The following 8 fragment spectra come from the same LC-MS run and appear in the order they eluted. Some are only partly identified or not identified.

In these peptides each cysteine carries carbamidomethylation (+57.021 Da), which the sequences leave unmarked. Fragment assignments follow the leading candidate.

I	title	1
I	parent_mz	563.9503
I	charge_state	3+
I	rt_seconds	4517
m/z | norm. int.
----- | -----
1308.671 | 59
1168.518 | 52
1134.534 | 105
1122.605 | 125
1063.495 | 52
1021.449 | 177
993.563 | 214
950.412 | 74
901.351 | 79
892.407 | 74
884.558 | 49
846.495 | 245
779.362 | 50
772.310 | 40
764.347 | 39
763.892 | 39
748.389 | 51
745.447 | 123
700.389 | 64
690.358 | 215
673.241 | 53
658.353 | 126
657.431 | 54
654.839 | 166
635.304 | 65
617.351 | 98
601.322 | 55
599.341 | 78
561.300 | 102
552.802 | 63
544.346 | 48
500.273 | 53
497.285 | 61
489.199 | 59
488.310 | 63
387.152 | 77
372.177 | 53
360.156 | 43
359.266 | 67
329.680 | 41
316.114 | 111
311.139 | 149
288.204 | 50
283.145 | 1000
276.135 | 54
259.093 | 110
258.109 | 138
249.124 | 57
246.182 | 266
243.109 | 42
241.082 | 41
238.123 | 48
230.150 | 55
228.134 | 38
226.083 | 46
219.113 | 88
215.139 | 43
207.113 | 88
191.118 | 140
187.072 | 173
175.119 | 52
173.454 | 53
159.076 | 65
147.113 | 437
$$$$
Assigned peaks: y1 at 147.113 | internal GE-CO at 159.076 | internal GE at 187.072 | internal FA-CO at 191.118 | internal FA at 219.113 | internal TK at 230.150 | internal EE-H2O at 241.082 | y2 at 246.182 | internal FT at 249.124 | internal AGE at 258.109 | internal EE at 259.093 | internal FAG at 276.135 | a2 at 283.145 | b2 at 311.139 | internal GEE at 316.114 | y3 at 359.266 | internal EEI at 372.177 | internal AGEE at 387.152 | y4 at 488.310 | y8^2 at 497.285 | internal KEEI at 500.273 | y9-H2O^2 at 552.802 | y5-H2O at 599.341 | y5 at 617.351 | y11^2 at 654.839 | y12^2 at 690.358 | y6 at 745.447 | y13^2 at 763.892 | y7 at 846.495 | y8 at 993.563 | y9 at 1122.605 | y11 at 1308.671
Ranked matches:
#1 YFAGEEFTKEEIVK (99%)
Mass error: -0.4 ppm
Bond coverage: 12 of 13
Species: Fusobacterium nucleatum
Stretches of unproven order: G4-E5

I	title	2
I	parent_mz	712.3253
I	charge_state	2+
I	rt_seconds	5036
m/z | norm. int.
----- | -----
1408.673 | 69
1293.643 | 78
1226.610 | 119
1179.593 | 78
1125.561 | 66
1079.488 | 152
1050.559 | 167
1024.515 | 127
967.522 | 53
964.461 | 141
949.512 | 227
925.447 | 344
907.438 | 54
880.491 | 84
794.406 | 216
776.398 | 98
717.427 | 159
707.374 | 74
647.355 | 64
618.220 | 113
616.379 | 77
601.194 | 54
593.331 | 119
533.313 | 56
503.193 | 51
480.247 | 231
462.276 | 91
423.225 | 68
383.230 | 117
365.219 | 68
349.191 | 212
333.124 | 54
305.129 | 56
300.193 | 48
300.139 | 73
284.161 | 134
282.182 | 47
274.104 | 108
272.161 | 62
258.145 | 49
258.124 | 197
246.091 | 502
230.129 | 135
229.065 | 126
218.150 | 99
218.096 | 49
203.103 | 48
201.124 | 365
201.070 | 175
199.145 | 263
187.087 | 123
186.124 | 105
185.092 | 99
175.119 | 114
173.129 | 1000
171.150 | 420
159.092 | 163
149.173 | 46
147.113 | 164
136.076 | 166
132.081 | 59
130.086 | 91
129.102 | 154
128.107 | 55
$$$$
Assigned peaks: y1-H2O at 129.102 | y1-NH3 at 130.086 | y1 at 147.113 | y2-NH3 at 201.124 | a2 at 218.096 | y2 at 218.150 | b2-NH3 at 229.065 | b2 at 246.091 | y3 at 349.191 | y4 at 462.276 | y5 at 533.313 | y6 at 647.355 | y7 at 776.398 | y8 at 907.438 | y9 at 964.461 | y10 at 1079.488
Ranked matches:
#1 MNVDGMENAIMAK (99%)
Mass error: +3.9 ppm
Bond coverage: 11 of 12
Species: Fusobacterium nucleatum
Stretches of unproven order: M1-N2
Further peaks fit a co-eluting peptide: VVTTVMSNIGFEK/2 at m/z 712.88, with b2 at 199.145 | b3 at 300.193 | y3 at 423.225 | y4 at 480.247 | y5 at 593.331 | y6 at 707.374 | y7 at 794.406 | y8 at 925.447 | y9 at 1024.515 | y10 at 1125.561 | y11 at 1226.610

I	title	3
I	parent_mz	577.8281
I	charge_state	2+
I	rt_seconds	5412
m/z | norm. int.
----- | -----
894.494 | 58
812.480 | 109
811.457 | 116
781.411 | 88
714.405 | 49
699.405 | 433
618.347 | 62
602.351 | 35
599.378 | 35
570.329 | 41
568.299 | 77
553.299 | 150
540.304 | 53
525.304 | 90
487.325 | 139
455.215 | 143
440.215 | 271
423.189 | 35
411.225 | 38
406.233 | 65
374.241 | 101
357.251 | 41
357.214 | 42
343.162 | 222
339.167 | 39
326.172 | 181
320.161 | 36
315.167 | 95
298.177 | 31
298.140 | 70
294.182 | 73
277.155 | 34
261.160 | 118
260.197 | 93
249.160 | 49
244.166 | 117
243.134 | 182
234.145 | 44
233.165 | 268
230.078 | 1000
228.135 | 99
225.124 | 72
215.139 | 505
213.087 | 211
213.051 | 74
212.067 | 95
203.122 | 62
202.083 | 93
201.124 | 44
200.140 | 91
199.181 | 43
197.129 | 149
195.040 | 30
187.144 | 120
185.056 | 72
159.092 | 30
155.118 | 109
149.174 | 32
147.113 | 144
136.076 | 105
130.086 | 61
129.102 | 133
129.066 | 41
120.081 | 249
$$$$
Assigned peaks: y1-H2O at 129.102 | y1-NH3 at 130.086 | y1 at 147.113 | a2 at 202.083 | b2-H2O at 212.067 | b2-NH3 at 213.051 | b2 at 230.078 | y2 at 260.197 | a3 at 315.167 | internal IPD at 326.172 | b3 at 343.162 | y3-NH3 at 357.214 | y3 at 374.241 | internal PDIN at 440.215 | y4 at 487.325 | a5 at 525.304 | b5 at 553.299 | y5 at 602.351 | y6 at 699.405 | b7 at 781.411
Ranked matches:
#1 DNIIPDINIK (90%)
Mass error: +6.4 ppm
Bond coverage: 8 of 9
Species: Fusobacterium nucleatum
Stretches of unproven order: D1-N2

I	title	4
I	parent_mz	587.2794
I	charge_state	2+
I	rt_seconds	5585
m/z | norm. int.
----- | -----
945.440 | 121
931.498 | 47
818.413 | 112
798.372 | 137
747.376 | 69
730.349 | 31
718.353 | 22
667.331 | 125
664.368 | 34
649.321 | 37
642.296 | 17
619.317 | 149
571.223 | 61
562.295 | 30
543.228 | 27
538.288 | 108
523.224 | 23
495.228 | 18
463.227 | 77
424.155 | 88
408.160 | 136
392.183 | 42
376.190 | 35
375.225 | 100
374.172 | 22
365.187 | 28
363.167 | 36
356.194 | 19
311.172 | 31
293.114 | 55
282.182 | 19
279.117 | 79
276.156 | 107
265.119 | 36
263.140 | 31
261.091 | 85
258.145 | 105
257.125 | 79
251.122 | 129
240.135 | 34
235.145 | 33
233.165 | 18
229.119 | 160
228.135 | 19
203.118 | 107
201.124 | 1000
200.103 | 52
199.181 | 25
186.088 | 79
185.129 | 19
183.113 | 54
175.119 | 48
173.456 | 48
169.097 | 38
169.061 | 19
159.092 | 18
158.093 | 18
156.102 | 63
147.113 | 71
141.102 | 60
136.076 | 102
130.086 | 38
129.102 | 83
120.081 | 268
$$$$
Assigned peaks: immonium F at 120.081 | y1-H2O at 129.102 | y1-NH3 at 130.086 | immonium Y at 136.076 | y1 at 147.113 | a2 at 201.124 | b2 at 229.119 | internal YV-CO at 235.145 | internal FM-CO at 251.122 | y2-H2O at 258.145 | internal ME at 261.091 | internal YV at 263.140 | internal EY-CO at 265.119 | y2 at 276.156 | internal FM at 279.117 | internal EY at 293.114 | internal EYV-H2O at 374.172 | y3 at 375.225 | b3 at 376.190 | internal EYV at 392.183 | internal FME at 408.160 | internal MEY at 424.155 | internal MEYV at 523.224 | y4 at 538.288 | internal FMEY at 571.223 | y5-H2O at 649.321 | y5 at 667.331 | y6 at 798.372 | y7 at 945.440
Ranked matches:
#1 DIFMEYVEK (99%)
Mass error: +1.6 ppm
Bond coverage: 7 of 8
Species: Fusobacterium nucleatum
Stretches of unproven order: D1-I2
Further peaks fit a co-eluting peptide: ANAVAQYLIAQGVSSNR/3 at m/z 587.98, with y1 at 175.119 | b2 at 186.088 | b3 at 257.125 | b4 at 356.194 | y4 at 463.227 | y5 at 562.295 | y6 at 619.317 | b7 at 718.353 | y7 at 747.376 | y8 at 818.413 | y9 at 931.498

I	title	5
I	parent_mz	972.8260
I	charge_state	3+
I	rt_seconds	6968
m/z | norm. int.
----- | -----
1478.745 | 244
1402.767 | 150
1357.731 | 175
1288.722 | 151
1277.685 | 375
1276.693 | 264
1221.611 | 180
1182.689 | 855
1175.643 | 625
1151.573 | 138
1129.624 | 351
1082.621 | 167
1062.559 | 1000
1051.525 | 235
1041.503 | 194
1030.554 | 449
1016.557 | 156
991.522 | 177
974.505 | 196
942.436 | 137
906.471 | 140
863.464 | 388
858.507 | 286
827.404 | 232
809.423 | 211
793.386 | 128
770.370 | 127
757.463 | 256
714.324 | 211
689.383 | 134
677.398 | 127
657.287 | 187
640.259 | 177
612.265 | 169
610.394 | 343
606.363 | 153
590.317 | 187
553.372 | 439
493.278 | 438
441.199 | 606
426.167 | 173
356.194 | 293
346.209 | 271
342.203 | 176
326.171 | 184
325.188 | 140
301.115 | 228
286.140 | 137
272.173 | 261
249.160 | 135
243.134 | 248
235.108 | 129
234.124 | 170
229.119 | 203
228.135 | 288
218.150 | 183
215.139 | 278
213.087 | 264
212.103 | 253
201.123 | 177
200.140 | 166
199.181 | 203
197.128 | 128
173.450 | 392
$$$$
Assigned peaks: y5 at 553.372 | y6 at 610.394 | b7 at 714.324 | y7 at 757.463 | b8 at 827.404 | y8 at 858.507 | b9 at 942.436 | b10 at 1041.503 | y11 at 1182.689
Ranked matches:
#1 AGADYVHIDVM[+15.9949]DGQFVPNLTFGPPVIK (90%)
Mass error: +1.2 ppm
Bond coverage: 9 of 26
Species: Fusobacterium nucleatum
Stretches of unproven order: A1-H7, M11-V16, P17-L19, P23-K27
Further peaks fit a co-eluting peptide: IENDANIIAQGEAIFGAAK/2 at m/z 973.01, with y2 at 218.150 | b2 at 243.134 | y4 at 346.209 | y5 at 493.278 | y6 at 606.363 | b6 at 657.287 | y7 at 677.398 | b7 at 770.370 | y9 at 863.464 | y10 at 991.522 | y11 at 1062.559 | y12 at 1175.643 | y13 at 1288.722 | y14 at 1402.767

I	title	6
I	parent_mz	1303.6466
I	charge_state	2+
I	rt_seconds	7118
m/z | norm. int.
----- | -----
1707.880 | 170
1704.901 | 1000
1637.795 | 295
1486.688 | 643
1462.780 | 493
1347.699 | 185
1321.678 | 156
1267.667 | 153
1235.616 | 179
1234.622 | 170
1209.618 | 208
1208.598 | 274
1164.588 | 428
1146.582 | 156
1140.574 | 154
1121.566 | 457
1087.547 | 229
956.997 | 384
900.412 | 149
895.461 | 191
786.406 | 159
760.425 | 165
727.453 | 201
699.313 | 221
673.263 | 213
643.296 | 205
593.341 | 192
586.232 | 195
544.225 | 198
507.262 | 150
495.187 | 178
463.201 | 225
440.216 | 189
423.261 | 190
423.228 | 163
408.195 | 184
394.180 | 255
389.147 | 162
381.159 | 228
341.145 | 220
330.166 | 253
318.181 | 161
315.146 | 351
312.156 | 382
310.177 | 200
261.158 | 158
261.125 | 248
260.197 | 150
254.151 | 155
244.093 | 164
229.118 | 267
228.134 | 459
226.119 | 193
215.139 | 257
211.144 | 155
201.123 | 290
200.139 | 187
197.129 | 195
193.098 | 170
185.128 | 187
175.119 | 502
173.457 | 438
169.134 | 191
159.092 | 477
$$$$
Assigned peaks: y2 at 310.177 | b3 at 394.180 | y3 at 423.261 | b4 at 507.262 | y8 at 895.461 | y10 at 1121.566 | y11 at 1208.598 | y12 at 1321.678
Ranked matches:
#1 VFM[+15.9949]LENSVYSVISPEGCAAILYK (90%)
Mass error: -0.8 ppm
Bond coverage: 8 of 22
Species: Fusobacterium nucleatum
Stretches of unproven order: V1-M3, E5-V11, P14-E15, G16-I20, Y22-K23

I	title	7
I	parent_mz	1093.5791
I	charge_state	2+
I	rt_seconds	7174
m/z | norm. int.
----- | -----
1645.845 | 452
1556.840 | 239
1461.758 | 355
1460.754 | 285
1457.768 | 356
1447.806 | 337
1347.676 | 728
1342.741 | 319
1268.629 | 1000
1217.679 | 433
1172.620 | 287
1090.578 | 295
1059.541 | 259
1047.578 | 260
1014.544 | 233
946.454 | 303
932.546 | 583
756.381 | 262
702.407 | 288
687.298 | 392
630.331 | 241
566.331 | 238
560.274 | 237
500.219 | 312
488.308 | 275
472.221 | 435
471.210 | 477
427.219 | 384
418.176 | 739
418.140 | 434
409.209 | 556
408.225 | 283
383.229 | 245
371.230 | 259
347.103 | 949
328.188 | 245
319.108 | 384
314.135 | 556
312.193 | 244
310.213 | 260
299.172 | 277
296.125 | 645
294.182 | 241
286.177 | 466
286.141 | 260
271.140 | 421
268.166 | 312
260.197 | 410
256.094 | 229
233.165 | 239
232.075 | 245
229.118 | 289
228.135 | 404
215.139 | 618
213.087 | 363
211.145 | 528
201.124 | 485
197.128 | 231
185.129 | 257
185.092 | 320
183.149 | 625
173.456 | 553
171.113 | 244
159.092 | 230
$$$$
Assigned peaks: y2 at 260.197 | b3 at 271.140 | y3-H2O at 371.230 | b4 at 418.176 | y4 at 488.308 | b5-NH3 at 500.219 | b6-CH4SO at 566.331 | b6 at 630.331 | y6 at 702.407 | y12 at 1342.741 | y13 at 1457.768 | y14 at 1556.840
Ranked matches:
#1 VGNM[+15.9949]VLVDDGLLELDVVEIK (90%)
Mass error: -5.3 ppm
Bond coverage: 8 of 19
Species: Fusobacterium nucleatum
Stretches of unproven order: V1-N3, V5-L6, D9-L14, D15-V16, V17-E18, I19-K20

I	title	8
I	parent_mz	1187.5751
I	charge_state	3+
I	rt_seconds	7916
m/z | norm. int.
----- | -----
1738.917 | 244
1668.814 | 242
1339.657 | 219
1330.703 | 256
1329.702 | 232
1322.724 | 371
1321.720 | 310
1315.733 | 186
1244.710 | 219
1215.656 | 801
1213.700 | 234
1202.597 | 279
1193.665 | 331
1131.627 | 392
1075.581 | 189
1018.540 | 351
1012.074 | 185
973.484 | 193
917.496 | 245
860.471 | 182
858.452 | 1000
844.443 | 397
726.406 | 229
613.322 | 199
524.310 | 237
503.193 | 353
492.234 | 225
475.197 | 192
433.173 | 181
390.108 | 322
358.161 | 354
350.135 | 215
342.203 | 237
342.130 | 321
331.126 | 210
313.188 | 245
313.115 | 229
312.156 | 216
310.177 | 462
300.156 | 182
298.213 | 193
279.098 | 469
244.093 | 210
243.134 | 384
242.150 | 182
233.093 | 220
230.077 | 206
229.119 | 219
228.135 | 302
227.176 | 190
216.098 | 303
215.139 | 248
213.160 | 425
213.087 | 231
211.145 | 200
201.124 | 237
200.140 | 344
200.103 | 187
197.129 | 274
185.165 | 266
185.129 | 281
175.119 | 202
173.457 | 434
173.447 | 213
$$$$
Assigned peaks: b2 at 279.098 | y2 at 310.177 | b3 at 350.135 | b4-H2O at 433.173 | y4 at 524.310 | y10 at 1202.597 | y11 at 1339.657 | y14 at 1668.814
Ranked matches:
#1 YDATNICDNIVSVITNVSLEHTEYLGDTIYK (60%)

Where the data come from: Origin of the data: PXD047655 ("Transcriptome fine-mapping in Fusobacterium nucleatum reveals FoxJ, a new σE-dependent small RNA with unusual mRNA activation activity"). Sample from Fusobacterium nucleatum subsp. nucleatum ATCC 23726. Conditions of this sample: strain: ATCC 23726; material: cells; genome: NZ_CP028109.1. Protein cleavage by trypsin. Instrument: Orbitrap Fusion; fragmentation: HCD.